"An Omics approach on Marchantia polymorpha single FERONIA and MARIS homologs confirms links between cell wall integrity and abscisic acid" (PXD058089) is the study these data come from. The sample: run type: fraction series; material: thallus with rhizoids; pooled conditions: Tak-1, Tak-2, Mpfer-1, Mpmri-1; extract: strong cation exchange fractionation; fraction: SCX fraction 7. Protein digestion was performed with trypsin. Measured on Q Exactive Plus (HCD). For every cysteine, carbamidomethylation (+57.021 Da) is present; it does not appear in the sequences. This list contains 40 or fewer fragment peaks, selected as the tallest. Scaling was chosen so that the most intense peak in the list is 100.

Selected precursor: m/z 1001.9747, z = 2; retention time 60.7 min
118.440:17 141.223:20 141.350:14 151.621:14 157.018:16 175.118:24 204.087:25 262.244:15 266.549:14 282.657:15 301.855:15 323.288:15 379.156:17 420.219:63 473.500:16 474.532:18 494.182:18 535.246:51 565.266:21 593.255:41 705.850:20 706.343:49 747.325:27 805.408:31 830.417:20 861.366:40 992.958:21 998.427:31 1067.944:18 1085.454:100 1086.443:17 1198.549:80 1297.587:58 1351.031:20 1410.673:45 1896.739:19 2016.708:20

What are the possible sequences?
ASGDYVIVISHNPDN[Deamidated]GTSR - near certain, 99%

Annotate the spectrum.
{"y10": 1085.454, "y11": 1198.549, "y4": 420.219, "y5": 535.246, "b7": 706.343, "b6": 593.255, "y8": 861.366, "b8": 805.408, "y9": 998.427, "y7": 747.325, "y1": 175.118, "parent-H2O++": 992.958, "y13++": 705.850, "b5": 494.182}

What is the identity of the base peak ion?
Peak at m/z 1085.454, assigned y10: the last 10 residues (SHNPDNGTSR), charge 1+.

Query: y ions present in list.
y1, y4, y5, y7, y8, y9, y10, y11 and y13.

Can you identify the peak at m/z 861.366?
m/z 861.366 is due to y8, that is, the last 8 residues (NPDNGTSR), charge 1+.